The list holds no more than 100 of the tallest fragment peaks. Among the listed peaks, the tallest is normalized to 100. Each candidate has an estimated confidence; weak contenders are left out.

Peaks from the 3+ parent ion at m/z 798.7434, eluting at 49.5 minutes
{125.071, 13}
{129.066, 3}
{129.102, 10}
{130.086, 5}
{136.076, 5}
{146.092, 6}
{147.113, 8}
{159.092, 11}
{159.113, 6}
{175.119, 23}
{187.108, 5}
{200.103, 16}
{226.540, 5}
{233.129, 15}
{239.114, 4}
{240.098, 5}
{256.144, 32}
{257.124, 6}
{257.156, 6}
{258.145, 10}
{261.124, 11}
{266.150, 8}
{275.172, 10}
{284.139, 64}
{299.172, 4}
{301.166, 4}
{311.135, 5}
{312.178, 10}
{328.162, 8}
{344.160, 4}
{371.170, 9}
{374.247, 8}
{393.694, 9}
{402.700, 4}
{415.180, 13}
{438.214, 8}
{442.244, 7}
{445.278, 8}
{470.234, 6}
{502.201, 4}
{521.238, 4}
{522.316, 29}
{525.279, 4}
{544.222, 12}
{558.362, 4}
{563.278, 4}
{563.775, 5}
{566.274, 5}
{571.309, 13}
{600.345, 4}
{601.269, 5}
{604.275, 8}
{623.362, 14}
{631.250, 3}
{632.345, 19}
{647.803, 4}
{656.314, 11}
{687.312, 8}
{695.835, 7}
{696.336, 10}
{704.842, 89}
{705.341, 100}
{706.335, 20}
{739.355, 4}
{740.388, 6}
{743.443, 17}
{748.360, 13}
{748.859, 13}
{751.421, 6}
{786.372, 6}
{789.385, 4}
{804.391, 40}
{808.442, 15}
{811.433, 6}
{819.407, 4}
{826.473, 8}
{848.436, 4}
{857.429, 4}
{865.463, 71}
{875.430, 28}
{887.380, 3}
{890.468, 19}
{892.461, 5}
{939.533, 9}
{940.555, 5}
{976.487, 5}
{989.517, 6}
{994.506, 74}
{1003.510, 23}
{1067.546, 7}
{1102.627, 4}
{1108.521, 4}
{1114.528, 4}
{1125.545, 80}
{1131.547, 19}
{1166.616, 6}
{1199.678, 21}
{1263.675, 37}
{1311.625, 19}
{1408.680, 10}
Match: KGEM(+15.99)AATVAQQPYLM(+15.99)GQLAVQK - 99%
PTMs: oxidation on M4 and oxidation on M15; Molecular formula: C103H172N28O33S2; Precursor mass error: +0.0 ppm; Share of listed intensity explained: 27%; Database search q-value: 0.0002; Protein's organism: Fervidobacterium pennivorans; Observed mass: 2393.208 Da
Peaks accounted for:
- y1-H2O, 129.10
- y1-NH3, 130.09
- imm. Y, 136.08
- y1, 147.11
- y2-NH3, 258.15
- y2, 275.17
- int(VAQ), 299.17
- int(AQQ), 328.16
- b7-H2O++, 344.16
- b8-H2O++, 393.69
- b8++, 402.70
- b9++, 438.21
- y4, 445.28
- y5, 558.36
- b11++, 566.27
- y11-CH4SO++, 600.35
- b6, 604.28
- y11++, 632.35
- b7-H2O, 687.31
- b13++, 696.34
- y7, 743.44
- b8-H2O, 786.37
- b8, 804.39
- b9-CH4SO, 811.43
- y8-CH4SO, 826.47
- b9-H2O, 857.43
- b9, 875.43
- y8, 890.47
- b11-CH4SO, 1067.55
- y10-CH4SO, 1102.63
- b11-NH3, 1114.53
- b11, 1131.55
- y10, 1166.62
- y11-CH4SO, 1199.68
- y11, 1263.68

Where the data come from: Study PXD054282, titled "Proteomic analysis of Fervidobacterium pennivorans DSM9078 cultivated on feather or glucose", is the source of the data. In terms of species, the sample is from Fervidobacterium pennivorans DSM 9078. Sample conditions: strain: DSM 9078; genome: CP003260. Digest: trypsin. Data were collected on Orbitrap Exploris 480.